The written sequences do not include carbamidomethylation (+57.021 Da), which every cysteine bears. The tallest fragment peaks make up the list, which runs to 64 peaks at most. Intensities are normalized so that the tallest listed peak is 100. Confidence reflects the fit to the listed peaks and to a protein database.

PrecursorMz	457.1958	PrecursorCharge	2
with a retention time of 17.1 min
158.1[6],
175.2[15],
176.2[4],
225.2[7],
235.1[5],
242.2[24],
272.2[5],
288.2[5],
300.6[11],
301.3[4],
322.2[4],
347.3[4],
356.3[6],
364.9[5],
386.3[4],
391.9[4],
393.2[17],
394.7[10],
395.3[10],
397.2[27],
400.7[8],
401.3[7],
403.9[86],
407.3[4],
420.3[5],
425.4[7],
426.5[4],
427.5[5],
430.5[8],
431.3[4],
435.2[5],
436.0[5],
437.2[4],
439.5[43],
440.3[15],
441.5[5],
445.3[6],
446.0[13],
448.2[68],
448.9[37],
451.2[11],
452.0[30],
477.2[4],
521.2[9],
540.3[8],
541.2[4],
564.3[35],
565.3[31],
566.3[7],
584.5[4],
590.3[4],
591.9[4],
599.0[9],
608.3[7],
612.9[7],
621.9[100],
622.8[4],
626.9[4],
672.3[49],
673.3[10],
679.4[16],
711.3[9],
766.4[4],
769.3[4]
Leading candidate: SDGNFAM(ox)R (tentative)
Precursor neutral mass: 912.377 Da
Ion assignments: 448.2 parent-18^2; 242.2 b3-18; 393.2 y3; 175.2 y1 or a2; 711.3 y6; 521.2 b5; 540.3 y4; 158.1 y1-17; 322.2 y2; 541.2 y4 13C

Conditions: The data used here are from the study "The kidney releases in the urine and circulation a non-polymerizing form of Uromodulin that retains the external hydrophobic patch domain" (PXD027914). Organism: Homo sapiens. The sample: method: Orbitrap Fusion Lumos, trypsin digest, CID. Peptides were produced with trypsin as the protease. Fragmentation technique: CID. MS2 resolution: low (0.5 m/z tolerance).